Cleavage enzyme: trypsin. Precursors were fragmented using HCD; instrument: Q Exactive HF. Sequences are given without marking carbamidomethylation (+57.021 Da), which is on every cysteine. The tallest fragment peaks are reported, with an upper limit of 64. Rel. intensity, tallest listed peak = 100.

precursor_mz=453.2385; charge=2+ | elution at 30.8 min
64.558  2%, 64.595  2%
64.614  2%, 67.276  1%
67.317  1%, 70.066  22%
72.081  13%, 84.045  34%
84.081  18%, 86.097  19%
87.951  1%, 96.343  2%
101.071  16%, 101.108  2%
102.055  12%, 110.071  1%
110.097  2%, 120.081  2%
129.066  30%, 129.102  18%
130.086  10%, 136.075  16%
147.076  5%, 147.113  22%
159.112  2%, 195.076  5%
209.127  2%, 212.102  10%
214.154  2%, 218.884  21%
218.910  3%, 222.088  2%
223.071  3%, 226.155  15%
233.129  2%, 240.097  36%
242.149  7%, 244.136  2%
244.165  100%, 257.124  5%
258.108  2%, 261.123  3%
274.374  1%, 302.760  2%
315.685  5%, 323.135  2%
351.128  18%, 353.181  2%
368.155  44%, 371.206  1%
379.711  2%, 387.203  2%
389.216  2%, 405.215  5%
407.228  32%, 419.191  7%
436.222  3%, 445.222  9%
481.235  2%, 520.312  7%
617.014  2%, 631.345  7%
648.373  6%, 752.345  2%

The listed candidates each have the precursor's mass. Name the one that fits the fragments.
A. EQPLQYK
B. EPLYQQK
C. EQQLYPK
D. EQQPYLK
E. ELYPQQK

C, namely EQQLYPK. Series b and y, matched ions: 3 for A, 1 for B, 6 for C, 4 for D and 1 for E.

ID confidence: 99%
Ion assignments: 70.066 [immonium P] | 84.045 [immonium E-H2O] | 84.081 [immonium K-NH3] | 86.097 [immonium L/I] | 101.071 [immonium Q] | 101.108 [immonium K] | 102.055 [a1] | 129.102 [y1-H2O] | 130.086 [y1-NH3] | 136.075 [immonium Y] | 147.113 [y1] | 214.154 [int(QL-CO)] | 226.155 [y2-H2O] | 233.129 [int(YP-CO)] | 240.097 [b2-H2O] | 242.149 [int(QL)] | 244.165 [y2] | 257.124 [int(QQ)] | 258.108 [b2] | 261.123 [int(YP)] | 368.155 [b3-H2O] | 389.216 [y3-H2O] | 405.215 [int(QLY)] | 407.228 [y3] | 481.235 [b4-H2O] | 520.312 [y4] | 631.345 [y5-NH3] | 648.373 [y5]